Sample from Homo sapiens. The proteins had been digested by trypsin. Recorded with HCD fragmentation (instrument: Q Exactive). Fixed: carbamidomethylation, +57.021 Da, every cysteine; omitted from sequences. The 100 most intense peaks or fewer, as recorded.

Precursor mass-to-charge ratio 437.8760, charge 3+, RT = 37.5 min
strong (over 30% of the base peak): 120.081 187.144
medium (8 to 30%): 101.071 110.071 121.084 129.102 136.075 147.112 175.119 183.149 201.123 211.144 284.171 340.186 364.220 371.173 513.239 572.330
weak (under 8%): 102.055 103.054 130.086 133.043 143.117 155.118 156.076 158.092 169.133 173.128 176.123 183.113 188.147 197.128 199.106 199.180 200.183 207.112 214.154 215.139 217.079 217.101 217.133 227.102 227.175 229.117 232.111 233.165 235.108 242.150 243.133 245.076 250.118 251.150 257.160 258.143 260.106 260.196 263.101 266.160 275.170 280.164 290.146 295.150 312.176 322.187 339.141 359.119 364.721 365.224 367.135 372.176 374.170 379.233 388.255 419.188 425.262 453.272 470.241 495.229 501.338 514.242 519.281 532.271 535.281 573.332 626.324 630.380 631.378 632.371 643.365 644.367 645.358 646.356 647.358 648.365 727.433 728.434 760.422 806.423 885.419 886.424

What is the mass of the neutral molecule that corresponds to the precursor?
Mass (neutral) 1310.606 Da, computed as (m/z − 1.00728) × 3.

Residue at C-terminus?
R (arginine).

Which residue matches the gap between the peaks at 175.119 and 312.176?
Observed difference: 137.057. Matching residue: histidine (H). Residue mass: 137.059.

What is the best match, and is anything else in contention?
FDENYAFLHR
How sure: confident
Not ruled out: nothing close

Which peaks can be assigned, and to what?
102.055 -> E immonium, 110.071 -> H immonium, 120.081 -> F immonium, 121.084 -> F immonium M+1, 136.075 -> Y immonium, 158.092 -> y1-NH3, 175.119 -> y1, 176.123 -> y1 M+1, 235.108 -> a2, 263.101 -> b2, 295.150 -> y2-NH3, 312.176 -> y2, 322.187 -> y5++, 359.119 -> int DEN, 425.262 -> y3, 572.330 -> y4, 573.332 -> y4 M+1, 643.365 -> y5, 644.367 -> y5 M+1, 806.423 -> y6

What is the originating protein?
DNA dC->dU-editing enzyme APOBEC-3B (APOBEC3B, Q9UH17), residues 174 to 183.